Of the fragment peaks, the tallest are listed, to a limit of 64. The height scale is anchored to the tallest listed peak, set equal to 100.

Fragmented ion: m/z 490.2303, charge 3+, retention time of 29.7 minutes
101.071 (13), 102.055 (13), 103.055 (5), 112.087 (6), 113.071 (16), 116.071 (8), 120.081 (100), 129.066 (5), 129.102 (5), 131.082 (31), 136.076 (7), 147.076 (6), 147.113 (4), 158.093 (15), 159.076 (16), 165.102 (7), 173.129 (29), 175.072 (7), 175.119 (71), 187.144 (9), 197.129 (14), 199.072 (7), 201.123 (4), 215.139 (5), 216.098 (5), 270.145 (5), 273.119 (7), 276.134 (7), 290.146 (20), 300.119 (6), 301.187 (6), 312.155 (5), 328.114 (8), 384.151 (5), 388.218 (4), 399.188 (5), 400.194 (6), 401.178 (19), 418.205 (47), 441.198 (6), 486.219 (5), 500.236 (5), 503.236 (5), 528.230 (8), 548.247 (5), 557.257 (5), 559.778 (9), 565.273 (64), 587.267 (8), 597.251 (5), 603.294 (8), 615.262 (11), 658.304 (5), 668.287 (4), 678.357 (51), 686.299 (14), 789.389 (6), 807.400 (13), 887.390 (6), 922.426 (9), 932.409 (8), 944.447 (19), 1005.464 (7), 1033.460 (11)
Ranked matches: {"(cam)-ASSIMDELFQDR": "medium"}
Observed mass: 1467.669 Da
Labelled peaks: 120.081 -> imm. F, 175.119 -> y1, 565.273 -> y4, 678.357 -> y5, 418.205 -> y3, 173.129 -> internal SI-CO, 290.146 -> y2, 401.178 -> y3-NH3, 158.093 -> y1-NH3, 101.071 -> a1, 102.055 -> imm. E, 807.400 -> y6, 1033.460 -> b9-H2O, 922.426 -> y7, 273.119 -> y2-NH3, 276.134 -> internal FQ, 175.072 -> internal SS, 400.194 -> y3-H2O, 147.076 -> internal SS-CO, 789.389 -> y6-H2O, 112.087 -> imm. R-NH3, 548.247 -> y4-NH3, 129.066 -> b1, 216.098 -> b2, 201.123 -> internal SI

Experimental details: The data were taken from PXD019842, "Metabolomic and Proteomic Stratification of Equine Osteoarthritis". The specimen is from Equus caballus. Recorded for this sample: material: synovial fluid; extract: native (no depletion). For digestion, trypsin was used. Instrument for these spectra: Q Exactive.